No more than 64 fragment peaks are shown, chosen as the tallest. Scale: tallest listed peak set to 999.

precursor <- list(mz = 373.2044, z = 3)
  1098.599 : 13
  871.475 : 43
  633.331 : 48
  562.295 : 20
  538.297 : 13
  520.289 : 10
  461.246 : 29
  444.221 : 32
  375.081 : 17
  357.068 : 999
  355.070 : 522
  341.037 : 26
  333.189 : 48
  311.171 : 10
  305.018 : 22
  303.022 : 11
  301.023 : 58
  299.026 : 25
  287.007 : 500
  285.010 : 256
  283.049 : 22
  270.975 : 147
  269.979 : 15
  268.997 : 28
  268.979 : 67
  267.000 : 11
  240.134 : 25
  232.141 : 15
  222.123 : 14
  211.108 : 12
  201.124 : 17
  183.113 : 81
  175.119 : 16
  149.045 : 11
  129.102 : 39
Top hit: EVQKATQTGR - 90%
PTMs: none; Molecular formula: C45H80N16O17; Explained intensity: 9%; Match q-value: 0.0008; Observed mass: 1116.591 Da
Fragment annotation: [(175.12, "y1"), (232.14, "y2"), (333.19, "y3"), (461.25, "y4"), (562.30, "y5"), (633.33, "y6"), (444.22, "y4-NH3"), (222.12, "y4-H2O^2"), (871.48, "y8-H2O"), (211.11, "b2-H2O"), (538.30, "b5-H2O"), (201.12, "a2")]

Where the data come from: The sample was prepared from Homo sapiens. Conditions of this sample: material: primary tumor tissue (colon); clinical group: colorectal adenocarcinoma; extract: HLA class I peptides (W6/32 immunoprecipitation). Enzyme field: none; sample not digested. The instrument in this experiment was Orbitrap Ascend.